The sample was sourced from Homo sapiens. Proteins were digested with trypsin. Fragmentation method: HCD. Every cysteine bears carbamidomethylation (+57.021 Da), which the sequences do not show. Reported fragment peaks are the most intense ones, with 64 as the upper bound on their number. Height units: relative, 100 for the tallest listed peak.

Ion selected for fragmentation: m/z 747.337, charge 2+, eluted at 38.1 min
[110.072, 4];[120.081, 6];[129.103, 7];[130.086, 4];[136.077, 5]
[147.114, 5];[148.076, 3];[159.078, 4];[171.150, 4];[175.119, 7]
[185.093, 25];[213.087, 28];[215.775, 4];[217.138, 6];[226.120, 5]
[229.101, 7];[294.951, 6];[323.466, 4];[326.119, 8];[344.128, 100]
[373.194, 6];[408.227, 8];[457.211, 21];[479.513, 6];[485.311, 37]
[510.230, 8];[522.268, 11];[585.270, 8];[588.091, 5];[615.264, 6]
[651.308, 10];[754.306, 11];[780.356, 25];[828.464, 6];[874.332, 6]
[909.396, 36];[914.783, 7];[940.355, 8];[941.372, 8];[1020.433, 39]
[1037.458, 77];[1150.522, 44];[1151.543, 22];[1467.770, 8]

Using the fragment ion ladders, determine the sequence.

The precursor m/z of 747.337 at charge 2+ translates to a neutral mass of 1492.659 Da.

y ladder (C-terminus first), start = water + proton (19.018):
y1 147.114: +128.096 = K
y3 408.227: +261.113 = perhaps F + N (order unknown)
y4 522.268: +114.041 = N
y5 651.308: +129.040 = E
y6 780.356: +129.048 = E
y7 909.396: +129.040 = E
y8 1037.458: +128.062 = Q
y9 1150.522: +113.064 = L/I
Subtracting the last y ion from MH+: 343.14 = a gap, not read here

b ions, from the N-terminus, starting at a proton (1.007):
b2 213.087: +212.080 = perhaps D + P (order unknown)
b3 344.128: +131.041 = M
b4 457.211: +113.083 = L/I
b5 585.270: +128.059 = Q

That gives [212.080 Da]MLQEEEN[261.113 Da]K; these steps do not settle the rest. I and L are not distinguished.

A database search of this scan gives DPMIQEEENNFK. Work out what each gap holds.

The gap of 212.080 is DP, calculated 212.080.
The gap of 261.113 is NF, calculated 261.111.
Peptide mass: 1492.650 Da (calculated).

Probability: 0.99
Labelled peaks:
- 344.128: b3
- 1037.458: y8
- 1150.522: y9
- 1020.433: y8-NH3
- 909.396: y7
- 213.087: b2
- 185.093: a2
- 780.356: y6
- 457.211: b4
- 522.268: y4
- 651.308: y5
- 326.119: b3-H2O
- 510.230: y8-H2O++
- 408.227: y3
- 585.270: b5
- 229.101: int PM
- 129.103: y1-H2O
- 120.081: imm F
- 373.194: int MIQ
- 147.114: y1
- 130.086: y1-NH3